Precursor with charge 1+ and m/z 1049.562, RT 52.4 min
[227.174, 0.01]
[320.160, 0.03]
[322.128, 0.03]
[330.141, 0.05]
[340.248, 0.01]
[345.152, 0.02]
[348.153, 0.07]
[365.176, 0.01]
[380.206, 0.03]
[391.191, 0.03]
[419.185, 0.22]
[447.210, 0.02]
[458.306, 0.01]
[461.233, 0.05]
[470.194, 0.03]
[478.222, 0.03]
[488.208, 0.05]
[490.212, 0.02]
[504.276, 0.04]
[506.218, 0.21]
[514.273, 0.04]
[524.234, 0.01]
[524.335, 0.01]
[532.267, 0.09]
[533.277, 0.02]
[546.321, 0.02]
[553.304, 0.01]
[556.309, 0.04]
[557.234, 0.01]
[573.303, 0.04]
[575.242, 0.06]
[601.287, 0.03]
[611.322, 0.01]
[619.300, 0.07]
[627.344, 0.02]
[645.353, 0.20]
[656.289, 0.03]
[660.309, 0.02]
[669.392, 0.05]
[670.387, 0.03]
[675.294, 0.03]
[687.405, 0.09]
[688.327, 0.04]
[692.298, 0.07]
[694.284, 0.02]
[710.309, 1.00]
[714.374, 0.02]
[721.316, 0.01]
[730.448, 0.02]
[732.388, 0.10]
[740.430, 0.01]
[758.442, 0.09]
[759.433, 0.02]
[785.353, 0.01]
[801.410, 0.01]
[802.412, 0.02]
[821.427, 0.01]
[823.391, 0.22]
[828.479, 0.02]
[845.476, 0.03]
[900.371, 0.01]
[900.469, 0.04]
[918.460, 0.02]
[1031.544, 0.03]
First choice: IIIPSYASW, probability 99%
Calculated monoisotopic mass: 1048.5593 Da
Bond coverage: 6 of 8
Protein: SWI/SNF complex subunit SMARCC1 (SMARCC1, Q92922)
Protein positions: 449-457
Species: Homo sapiens
Precursor neutral mass: 1048.555 Da
Annotated peaks:
- 227.174: b2
- 330.141: int(PSY-H2O)
- 345.152: y3-H2O
- 348.153: int(PSY)
- 419.185: int(PSYA)
- 461.233: int(IPSY)
- 506.218: int(PSYAS)
- 524.335: b5
- 669.392: b6-H2O
- 670.387: b6-H2O isotope
- 687.405: b6
- 692.298: y6-H2O
- 710.309: y6
- 730.448: a7
- 740.430: b7-H2O
- 758.442: b7
- 759.433: b7 isotope
- 823.391: y7
- 845.476: b8
- 918.460: y8-H2O
- 1031.544: parent-H2O

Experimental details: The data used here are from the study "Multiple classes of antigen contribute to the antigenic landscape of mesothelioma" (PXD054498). Sample source (organism): Homo sapiens. The sample: material: pleural effusion cells; clinical group: epithelioid malignant pleural mesothelioma; extract: HLA class I peptides (W6/32 immunoprecipitation). Enzyme field: none; sample not digested. MS used: Bruker Daltonics timsTOF series.